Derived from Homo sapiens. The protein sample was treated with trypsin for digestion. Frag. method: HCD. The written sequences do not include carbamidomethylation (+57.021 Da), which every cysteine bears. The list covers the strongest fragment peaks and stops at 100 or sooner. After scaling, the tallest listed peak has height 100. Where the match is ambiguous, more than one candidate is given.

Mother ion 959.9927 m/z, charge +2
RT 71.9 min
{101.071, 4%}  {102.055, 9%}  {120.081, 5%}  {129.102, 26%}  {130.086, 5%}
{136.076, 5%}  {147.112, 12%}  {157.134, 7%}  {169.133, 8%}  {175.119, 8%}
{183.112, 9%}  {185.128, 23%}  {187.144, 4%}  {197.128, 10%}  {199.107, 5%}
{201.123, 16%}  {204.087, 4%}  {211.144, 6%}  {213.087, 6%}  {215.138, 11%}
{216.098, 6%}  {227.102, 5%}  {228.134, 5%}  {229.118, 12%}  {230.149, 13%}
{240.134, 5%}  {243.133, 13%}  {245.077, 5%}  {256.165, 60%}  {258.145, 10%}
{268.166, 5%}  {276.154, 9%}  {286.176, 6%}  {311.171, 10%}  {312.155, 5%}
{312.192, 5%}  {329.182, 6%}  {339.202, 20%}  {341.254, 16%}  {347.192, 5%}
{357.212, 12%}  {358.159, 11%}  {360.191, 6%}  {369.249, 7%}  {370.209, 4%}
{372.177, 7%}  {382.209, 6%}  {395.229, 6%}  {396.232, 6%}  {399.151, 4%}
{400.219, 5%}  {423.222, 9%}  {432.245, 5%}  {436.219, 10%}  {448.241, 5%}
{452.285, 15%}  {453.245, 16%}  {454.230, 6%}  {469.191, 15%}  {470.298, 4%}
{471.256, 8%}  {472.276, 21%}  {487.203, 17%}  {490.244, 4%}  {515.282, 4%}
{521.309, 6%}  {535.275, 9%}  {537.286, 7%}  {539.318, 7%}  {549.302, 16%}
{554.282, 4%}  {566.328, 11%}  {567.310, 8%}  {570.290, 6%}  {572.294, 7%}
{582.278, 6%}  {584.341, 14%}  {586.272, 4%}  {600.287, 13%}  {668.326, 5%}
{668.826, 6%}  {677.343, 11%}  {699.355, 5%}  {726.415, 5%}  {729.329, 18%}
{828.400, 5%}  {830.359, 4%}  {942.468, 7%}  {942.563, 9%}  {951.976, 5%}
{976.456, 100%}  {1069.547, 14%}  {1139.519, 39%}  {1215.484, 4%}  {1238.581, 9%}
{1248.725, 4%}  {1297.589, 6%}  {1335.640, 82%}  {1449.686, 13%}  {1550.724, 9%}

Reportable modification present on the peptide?
No, none.

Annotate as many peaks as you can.
y1 +K 147.11
y2 +E 276.15
y3 +A 347.19
y4 +T 448.24
y6 +QT 677.34
y9 +PSD 976.46
y10 +Y 1139.52
y11 +V 1238.58
y12 +P 1335.64
y12 2+ 668.33
y13 +N 1449.69
y14 +T 1550.72
b2 +IA 185.13
b3 +A 256.17
b4 +L 369.25
b5 +T 470.30
b6 +N 584.34
y1-H2O 129.10
y1-NH3 130.09
y2-H2O 258.15
y3-H2O 329.18
b5-H2O 452.29
b6-H2O 566.33
b6-NH3 567.31
a2 157.13
a4 341.25
int. PV-CO 169.13
int. LT-CO 187.14
int. PV 197.13
int. LT 215.14
int. TN 216.10
int. ALT-H2O 268.17
int. ALT 286.18
int. NPV 311.17
int. AALT 357.21
int. PVY 360.19
int. ALTN 400.22
Imm-Q 101.07
Imm-E 102.06
Imm-Y 136.08
y12 2+ isotope 668.83

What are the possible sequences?
IAALTNPVYPSDQTTAEK
Certainty: 99%

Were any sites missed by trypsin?
No site was missed.

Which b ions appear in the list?
b2, b3, b4, b5 and b6.

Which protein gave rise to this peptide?
P2X purinoceptor 3 (P2RX3, P56373), residues 368 to 385.